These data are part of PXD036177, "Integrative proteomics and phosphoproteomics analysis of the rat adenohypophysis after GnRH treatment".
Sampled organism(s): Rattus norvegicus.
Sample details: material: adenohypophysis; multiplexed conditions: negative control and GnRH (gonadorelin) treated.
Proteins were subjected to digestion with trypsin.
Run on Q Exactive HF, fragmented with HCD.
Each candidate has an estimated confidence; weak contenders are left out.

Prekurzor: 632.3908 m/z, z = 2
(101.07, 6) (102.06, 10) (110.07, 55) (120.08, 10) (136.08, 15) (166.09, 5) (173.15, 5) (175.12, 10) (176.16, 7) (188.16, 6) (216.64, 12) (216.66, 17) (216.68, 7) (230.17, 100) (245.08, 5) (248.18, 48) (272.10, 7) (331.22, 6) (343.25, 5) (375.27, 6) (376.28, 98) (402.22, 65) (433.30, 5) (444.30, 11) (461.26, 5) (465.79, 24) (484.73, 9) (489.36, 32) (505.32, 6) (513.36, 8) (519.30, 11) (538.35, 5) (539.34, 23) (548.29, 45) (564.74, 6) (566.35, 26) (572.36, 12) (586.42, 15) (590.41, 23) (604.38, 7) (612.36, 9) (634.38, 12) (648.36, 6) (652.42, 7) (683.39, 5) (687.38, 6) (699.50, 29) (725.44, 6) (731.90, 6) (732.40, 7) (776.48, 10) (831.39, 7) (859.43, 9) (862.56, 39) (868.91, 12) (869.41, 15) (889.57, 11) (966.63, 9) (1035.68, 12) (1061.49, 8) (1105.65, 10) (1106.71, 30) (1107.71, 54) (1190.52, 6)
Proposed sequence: [+229.1629]-GDPLIYK[+229.1629]
Posterior probability: 0.90
Mods: a TMT 6/10/11-plex tag on the N-terminus and a TMT 6/10/11-plex tag on K7; Elemental formula: C54[13C]8H100N10[15N]2O15; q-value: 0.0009; From protein: AP-4 complex subunit mu-1 (Ap4m1, Q2PWT8); Position in protein: 12-18; Species: Rattus norvegicus
Annotation:
(101.07, 6)(?) (102.06, 10)(?) (110.07, 55)(?) (120.08, 10)(?) (136.08, 15)(immonium Y) (166.09, 5)(?) (173.15, 5)(?) (175.12, 10)(?) (176.16, 7)(?) (188.16, 6)(?) (216.64, 12)(?) (216.66, 17)(?) (216.68, 7)(?) (230.17, 100)(tag ion) (245.08, 5)(?) (248.18, 48)(?) (272.10, 7)(?) (331.22, 6)(?) (343.25, 5)(?) (375.27, 6)(?) (376.28, 98)(y1) (402.22, 65)(b2) (433.30, 5)(?) (444.30, 11)(?) (461.26, 5)(?) (465.79, 24)(?) (484.73, 9)(?) (489.36, 32)(?) (505.32, 6)(?) (513.36, 8)(?) (519.30, 11)(?) (538.35, 5)(?) (539.34, 23)(y2) (548.29, 45)(?) (564.74, 6)(?) (566.35, 26)(?) (572.36, 12)(?) (586.42, 15)(?) (590.41, 23)(?) (604.38, 7)(?) (612.36, 9)(b4) (634.38, 12)(?) (648.36, 6)(?) (652.42, 7)(y3) (683.39, 5)(?) (687.38, 6)(?) (699.50, 29)(?) (725.44, 6)(b5) (731.90, 6)(?) (732.40, 7)(?) (776.48, 10)(?) (831.39, 7)(?) (859.43, 9)(?) (862.56, 39)(y5) (868.91, 12)(?) (869.41, 15)(?) (889.57, 11)(?) (966.63, 9)(?) (1035.68, 12)(?) (1061.49, 8)(?) (1105.65, 10)(?) (1106.71, 30)(?) (1107.71, 54)(?) (1190.52, 6)(?)